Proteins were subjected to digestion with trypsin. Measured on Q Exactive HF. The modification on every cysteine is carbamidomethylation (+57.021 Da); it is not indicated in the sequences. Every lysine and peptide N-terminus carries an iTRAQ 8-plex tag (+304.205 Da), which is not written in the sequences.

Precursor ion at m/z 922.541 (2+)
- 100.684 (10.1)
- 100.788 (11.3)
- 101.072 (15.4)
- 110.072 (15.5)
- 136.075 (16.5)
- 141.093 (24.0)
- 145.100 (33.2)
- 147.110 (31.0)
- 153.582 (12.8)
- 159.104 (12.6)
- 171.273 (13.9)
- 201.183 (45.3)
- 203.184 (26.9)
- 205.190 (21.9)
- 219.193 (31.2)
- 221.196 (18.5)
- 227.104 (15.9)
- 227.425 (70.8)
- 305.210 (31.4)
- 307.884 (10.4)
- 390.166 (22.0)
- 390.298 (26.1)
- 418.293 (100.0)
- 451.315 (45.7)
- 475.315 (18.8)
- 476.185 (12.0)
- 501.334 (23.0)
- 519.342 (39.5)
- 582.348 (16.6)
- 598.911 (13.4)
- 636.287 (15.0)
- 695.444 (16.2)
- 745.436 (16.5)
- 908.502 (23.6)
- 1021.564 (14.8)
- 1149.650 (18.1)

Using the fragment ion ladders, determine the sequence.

Taking the precursor at m/z 922.541 with its charge of 2+, we get a neutral mass of 1843.067 Da.

For the y series, read from the C-terminus and start from water plus a proton (19.018):
y1 451.315: +432.297 = K(+304.21)
y2 582.348: +131.033 = M
y3 695.444: +113.096 = L/I
Spacing between the final y ion and MH+: 1148.63 = an unassigned stretch

From the N-terminus, the b series, with one proton (1.007) as its origin:
b1 418.293: +417.286 = L/I with the terminal +304.21
b2 519.342: +101.049 = T
b4 745.436: +226.094 = a mass that would fit E + P
b5 908.502: +163.066 = Y
b7 1149.650: +241.148 = a mass that would fit L/I + Q
Whole peptide (MH+, less water) minus the last b ion: 676.41 = an unassigned stretch

Partial sequence: LT[226.094]Y[241.148]LMK. L = Leu or Ile.

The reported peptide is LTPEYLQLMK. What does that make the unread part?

226.094 = PE (calculated 226.095)
241.148 = LQ (calculated 241.143)
Total: 1843.074 Da calculated, 1843.067 Da from the precursor.

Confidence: confident, 99%
Fragment matches: 451.315 y1+ +K, 582.348 y2+ +M, 695.444 y3+ +L, 418.293 b1+ +L, 519.342 b2+ +T, 745.436 b4+ +PE, 908.502 b5+ +Y, 1149.650 b7+ +LQ, 501.334 b2-H2O+, 390.298 a1+, 390.166 int. PEY, 101.072 imm. Q, 136.075 imm. Y, 305.210 cleaved tag